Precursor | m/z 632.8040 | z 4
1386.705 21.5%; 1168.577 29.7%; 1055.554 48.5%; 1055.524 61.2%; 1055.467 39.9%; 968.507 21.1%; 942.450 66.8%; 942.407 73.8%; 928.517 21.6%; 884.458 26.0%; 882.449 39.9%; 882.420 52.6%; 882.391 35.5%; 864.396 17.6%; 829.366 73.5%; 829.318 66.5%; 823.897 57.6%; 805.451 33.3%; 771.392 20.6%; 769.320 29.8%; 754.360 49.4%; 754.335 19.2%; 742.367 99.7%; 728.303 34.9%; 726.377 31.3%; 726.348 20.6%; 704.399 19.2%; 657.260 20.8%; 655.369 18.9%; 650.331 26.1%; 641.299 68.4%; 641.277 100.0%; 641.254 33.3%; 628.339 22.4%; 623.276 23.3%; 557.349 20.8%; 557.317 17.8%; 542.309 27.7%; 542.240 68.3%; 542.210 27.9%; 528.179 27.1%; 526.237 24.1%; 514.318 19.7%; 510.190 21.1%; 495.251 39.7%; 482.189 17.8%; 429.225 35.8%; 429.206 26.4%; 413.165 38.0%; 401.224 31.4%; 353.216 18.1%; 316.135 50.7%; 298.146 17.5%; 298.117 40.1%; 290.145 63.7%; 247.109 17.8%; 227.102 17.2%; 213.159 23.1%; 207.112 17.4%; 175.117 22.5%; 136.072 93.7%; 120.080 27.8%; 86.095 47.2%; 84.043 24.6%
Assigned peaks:
y1 +R: 175.12
y2 +D: 290.15
y4 +HD: 542.24
y5 +D: 657.26
y6 +A: 728.30
y9 +LLT: 1055.52
y10 +L: 1168.58
y11²⁺ +M: 650.33
y13²⁺ +PS: 742.37
y13³⁺: 495.25
y14²⁺ +Y: 823.90
b6: 641.28
b7 +I: 754.36
b8 +Q: 882.42
b6-H2O: 623.28
b8-H2O: 864.40
PSM internal: 316.14
PEAD internal: 413.17
Imm-E-H2O: 84.04
Imm-L/I: 86.10
Peptide: LPEADDIQYPSMLLLTADHDDR
Assignment confidence: 99%
Lower-ranked matches: none
Modified residues: none | Mass error: -1.3 ppm | Share of listed intensity explained: 39% | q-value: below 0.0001 | Taxon: Homo sapiens | Observed mass: 2527.187 Da | Residues whose order the peaks leave open: L1-D6, P10-S11, L14-T16, H19-D20

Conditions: This sample is of Homo sapiens origin. Conditions of this sample: material: induced pluripotent stem cells; strain: 32R1-P32. The proteins were cleaved with trypsin. The experiment used TripleTOF 5600 as its mass spectrometer.